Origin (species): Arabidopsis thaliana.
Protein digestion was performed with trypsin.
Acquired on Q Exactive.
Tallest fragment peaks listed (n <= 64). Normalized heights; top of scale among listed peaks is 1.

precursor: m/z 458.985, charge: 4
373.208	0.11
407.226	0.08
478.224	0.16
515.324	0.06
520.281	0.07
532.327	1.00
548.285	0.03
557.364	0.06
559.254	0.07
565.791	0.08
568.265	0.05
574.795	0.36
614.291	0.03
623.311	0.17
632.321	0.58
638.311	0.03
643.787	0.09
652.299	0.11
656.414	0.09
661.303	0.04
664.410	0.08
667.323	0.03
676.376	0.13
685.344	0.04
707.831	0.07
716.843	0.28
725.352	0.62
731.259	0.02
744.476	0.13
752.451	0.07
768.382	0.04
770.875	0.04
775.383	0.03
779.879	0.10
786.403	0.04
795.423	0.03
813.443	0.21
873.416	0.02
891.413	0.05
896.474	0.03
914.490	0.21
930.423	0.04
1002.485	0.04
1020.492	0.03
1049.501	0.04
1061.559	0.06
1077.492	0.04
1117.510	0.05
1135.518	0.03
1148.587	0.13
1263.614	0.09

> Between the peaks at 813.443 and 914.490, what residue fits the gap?
The residue matching the gap of 101.047 is threonine (T), residue mass 101.048.

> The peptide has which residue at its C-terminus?
The residue is lysine (K).

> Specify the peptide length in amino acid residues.
Length: 15 residues.

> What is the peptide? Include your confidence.
GLNVWDSFTHRFPEK
Assignment confidence: firm, 99%

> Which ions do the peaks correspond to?
y3 = 373.208 | y4 = 520.281 | y5 = 676.376 | y6 = 813.443 | y6^2 = 407.226 | y7 = 914.490 | y8 = 1061.559 | y9 = 1148.587 | y9^2 = 574.795 | y10 = 1263.614 | y10^2 = 632.321 | y11^2 = 725.352 | b6 = 685.344 | b9 = 1020.492 | y6-H2O = 795.423 | y7-H2O = 896.474 | y9-H2O^2 = 565.791 | y10-H2O^2 = 623.311 | y11-NH3^2 = 716.843 | b6-H2O = 667.323 | b9-H2O = 1002.485 | b13-NH3^2 = 770.875